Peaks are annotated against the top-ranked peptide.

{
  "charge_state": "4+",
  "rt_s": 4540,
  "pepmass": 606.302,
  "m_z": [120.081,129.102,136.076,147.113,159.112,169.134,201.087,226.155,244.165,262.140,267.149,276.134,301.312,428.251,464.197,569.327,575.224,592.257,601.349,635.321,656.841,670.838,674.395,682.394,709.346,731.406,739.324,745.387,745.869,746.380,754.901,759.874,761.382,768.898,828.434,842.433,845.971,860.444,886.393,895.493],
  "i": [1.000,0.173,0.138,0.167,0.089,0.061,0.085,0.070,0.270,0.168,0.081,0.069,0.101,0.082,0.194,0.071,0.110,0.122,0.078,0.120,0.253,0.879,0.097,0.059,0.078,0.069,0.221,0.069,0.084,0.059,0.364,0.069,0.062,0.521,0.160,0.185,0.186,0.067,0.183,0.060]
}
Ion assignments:
* 147.113 = y1 +K
* 262.140 = y2 +D
* 464.197 = y4 +SD
* 592.257 = y5 +Q
* 739.324 = y6 +F
* 886.393 = y7 +F
* 635.321 = b11++
* 670.838 = b12++ +A
* 768.898 = b14++ +PV
* 842.433 = b15++ +F
* 129.102 = y1-H2O
* 276.134 = FQ internal
* 120.081 = immonium F
Ranking:
1. NERVSEGPRPFAPVFFQSDDK: very likely, 90%
Molecular formula: C108H160N30O34
Theoretical neutral mass: 2421.1713 Da
Intensity explained: 57%
Bond coverage: 8 of 20
Protein match: Microtubule-associated protein 2 (Map2, P20357)
Taxon: Mus musculus
Measured neutral mass: 2421.179 Da

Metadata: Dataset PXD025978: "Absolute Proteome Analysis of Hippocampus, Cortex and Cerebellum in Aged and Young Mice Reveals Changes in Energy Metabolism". The sample was sourced from Mus musculus. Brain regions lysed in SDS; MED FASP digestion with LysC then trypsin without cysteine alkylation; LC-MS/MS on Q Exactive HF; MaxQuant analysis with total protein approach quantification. The sample: strain: C57BL/10J; extract: SDS lysate, MED FASP LysC and trypsin digest. Proteolysis: trypsin. Peptides were fragmented with HCD and the spectra were recorded on Q Exactive HF.